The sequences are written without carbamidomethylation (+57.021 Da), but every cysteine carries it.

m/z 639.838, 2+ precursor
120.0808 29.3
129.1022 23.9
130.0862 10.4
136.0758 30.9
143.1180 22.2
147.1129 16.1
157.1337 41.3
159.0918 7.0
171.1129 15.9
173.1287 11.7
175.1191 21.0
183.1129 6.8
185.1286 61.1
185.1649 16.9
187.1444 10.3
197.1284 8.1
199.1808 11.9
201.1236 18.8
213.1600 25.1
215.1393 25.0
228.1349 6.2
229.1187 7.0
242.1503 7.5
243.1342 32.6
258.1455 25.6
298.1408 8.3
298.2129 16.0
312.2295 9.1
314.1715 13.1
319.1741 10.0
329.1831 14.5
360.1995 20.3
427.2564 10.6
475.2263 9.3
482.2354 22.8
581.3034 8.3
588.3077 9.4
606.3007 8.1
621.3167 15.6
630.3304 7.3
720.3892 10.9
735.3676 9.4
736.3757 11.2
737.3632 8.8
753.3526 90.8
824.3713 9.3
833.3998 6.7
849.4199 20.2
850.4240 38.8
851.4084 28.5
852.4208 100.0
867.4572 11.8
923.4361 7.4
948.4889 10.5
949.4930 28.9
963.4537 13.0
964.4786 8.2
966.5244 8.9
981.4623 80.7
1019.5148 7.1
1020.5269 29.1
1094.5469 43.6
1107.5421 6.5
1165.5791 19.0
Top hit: LALEVDGVYGSR - 99%
Modified residues: none
Molecular formula: C56H91N15O19
Theoretical neutral mass: 1277.6616 Da
Cleavages seen: 9 of 11
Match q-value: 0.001
Measured neutral mass: 1277.661 Da
Residues whose order the peaks leave open: D6-G7, G10-S11
Fragment matches:
y1 175.12
y3 319.17
y4 482.24
y5 581.30
y7 753.35
y8 852.42
y9 981.46
y10 1094.55
y11 1165.58
b2 185.13
b3 298.21
b4 427.26
y9-H2O 963.45
a2 157.13
int. EV-CO 201.12
int. LE-CO 215.14
int. EV 229.12
int. LE 243.13
int. ALE 314.17
Y immonium 136.08

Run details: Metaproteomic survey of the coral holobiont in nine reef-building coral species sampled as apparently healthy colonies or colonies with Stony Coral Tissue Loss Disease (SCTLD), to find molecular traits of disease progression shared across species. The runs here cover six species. Conditions of this sample: organism: Dichocoenia stokesii; material: coral nubbin (tissue with skeleton). The protease used was trypsin. Tandem mass spectra were obtained on Orbitrap Fusion Lumos.